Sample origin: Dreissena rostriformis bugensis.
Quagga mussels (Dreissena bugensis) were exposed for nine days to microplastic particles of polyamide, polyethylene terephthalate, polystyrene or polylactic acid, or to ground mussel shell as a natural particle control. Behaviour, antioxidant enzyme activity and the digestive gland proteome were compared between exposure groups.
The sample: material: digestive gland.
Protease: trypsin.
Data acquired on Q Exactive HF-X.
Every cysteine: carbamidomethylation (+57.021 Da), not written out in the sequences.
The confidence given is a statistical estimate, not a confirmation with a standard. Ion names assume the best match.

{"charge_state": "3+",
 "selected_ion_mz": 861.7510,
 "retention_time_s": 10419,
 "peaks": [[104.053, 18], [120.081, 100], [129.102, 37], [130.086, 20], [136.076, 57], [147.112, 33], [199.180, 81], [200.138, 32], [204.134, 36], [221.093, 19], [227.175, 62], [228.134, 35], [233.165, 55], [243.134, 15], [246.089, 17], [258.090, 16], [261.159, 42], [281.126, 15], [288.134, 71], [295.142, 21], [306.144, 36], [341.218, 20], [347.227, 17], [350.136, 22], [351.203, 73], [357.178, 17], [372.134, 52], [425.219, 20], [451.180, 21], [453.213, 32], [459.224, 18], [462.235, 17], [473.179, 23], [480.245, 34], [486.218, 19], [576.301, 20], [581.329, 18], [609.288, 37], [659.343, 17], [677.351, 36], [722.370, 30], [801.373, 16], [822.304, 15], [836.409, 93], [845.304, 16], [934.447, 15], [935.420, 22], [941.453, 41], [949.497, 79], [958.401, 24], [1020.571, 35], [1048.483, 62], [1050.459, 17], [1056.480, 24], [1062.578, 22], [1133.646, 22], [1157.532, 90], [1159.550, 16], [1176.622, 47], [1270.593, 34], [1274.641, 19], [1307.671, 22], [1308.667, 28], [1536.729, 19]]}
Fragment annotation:
147.112: y1 +K
204.134: y2 +G
351.203: y3 +F
480.245: y4 +E
609.288: y5 +E
722.370: y6 +L
836.409: y7 +N
949.497: y8 +L
1062.578: y9 +L
1176.622: y10 +N
1307.671: y11 +M
227.175: b2 +LL
576.301: b5 +YGE
677.351: b6 +T
1048.483: b9 +PCN
129.102: y1-18
130.086: y1-17
462.235: y4-18
659.343: b6-18
199.180: a2
200.138: NL-28 internal
221.093: YG internal
228.134: NL internal
243.134: LE internal
246.089: MN internal
258.090: PC internal
341.218: NLL internal
350.136: YGE internal
357.178: NLE internal
372.134: PCN internal
451.180: YGET internal
473.179: TPCN internal
486.218: NLEE internal
104.053: imm. M
120.081: imm. F
136.076: imm. Y
1308.667: y11 13C
Leading candidate: LLYGETPCNPMMNLLNLEEFGK 0.99
PTMs: only the fixed ones
Molecular formula: C114H179N27O35S3
Precursor error: +3.6 ppm
Bonds covered: 15 of 21
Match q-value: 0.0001